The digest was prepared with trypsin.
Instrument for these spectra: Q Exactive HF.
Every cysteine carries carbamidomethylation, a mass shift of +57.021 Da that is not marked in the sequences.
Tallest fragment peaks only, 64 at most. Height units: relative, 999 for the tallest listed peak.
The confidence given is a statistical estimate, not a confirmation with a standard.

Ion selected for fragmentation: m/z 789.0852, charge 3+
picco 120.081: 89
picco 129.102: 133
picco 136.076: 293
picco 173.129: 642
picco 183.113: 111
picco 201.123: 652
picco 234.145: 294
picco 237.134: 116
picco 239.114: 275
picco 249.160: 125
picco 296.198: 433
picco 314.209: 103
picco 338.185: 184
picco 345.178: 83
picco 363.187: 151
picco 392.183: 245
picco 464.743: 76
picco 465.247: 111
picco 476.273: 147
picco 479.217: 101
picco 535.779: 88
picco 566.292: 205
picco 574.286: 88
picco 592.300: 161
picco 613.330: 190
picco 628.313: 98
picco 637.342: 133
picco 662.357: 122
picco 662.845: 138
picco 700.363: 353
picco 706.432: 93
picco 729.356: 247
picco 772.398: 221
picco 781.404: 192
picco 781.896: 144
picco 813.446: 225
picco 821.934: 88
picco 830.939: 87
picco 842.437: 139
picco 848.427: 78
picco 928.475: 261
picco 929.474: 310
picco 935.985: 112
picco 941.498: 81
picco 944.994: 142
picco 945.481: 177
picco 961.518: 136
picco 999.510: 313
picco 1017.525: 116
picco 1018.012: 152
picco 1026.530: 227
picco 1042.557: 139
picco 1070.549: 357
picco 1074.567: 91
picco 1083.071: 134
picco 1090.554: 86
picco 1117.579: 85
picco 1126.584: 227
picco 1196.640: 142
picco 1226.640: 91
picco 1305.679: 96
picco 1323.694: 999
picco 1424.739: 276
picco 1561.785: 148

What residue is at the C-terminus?
Lysine, K.

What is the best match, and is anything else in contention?
1) LSLYDIVHTPGVAADLSHIESK (confident, 99%)

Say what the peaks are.
y1-H2O (129.102) | immonium Y (136.076) | a2 (173.129) | b2-H2O (183.113) | b2 (201.123) | y2 (234.145) | int. VH (237.134) | int. HT (239.114) | b3-H2O (296.198) | b3 (314.209) | int. VHT (338.185) | y3-H2O (345.178) | y3 (363.187) | int. LYD (392.183) | y8++ (464.743) | int. DIVH (465.247) | y4 (476.273) | int. SLYD (479.217) | y10++ (535.779) | b5-H2O (574.286) | b5 (592.300) | y5 (613.330) | y13++ (662.357) | y6 (700.363) | y15-H2O++ (772.398) | y15++ (781.404) | y7 (813.446) | y16-H2O++ (821.934) | y16++ (830.939) | y8 (928.475) | y18-H2O++ (935.985) | y18++ (944.994) | y9 (999.510) | y19-H2O++ (1017.525) | y19-NH3++ (1018.012) | y19++ (1026.530) | b9 (1042.557) | y10 (1070.549) | y20-NH3++ (1074.567) | y20++ (1083.071) | y21-H2O++ (1117.579) | y21++ (1126.584) | b11 (1196.640) | y12 (1226.640) | y13-H2O (1305.679) | y13 (1323.694) | y14 (1424.739) | y15 (1561.785)

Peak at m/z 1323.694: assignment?
The peak at m/z 1323.694 is the ion y13, which here means the last 13 residues (PGVAADLSHIESK), charge 1+.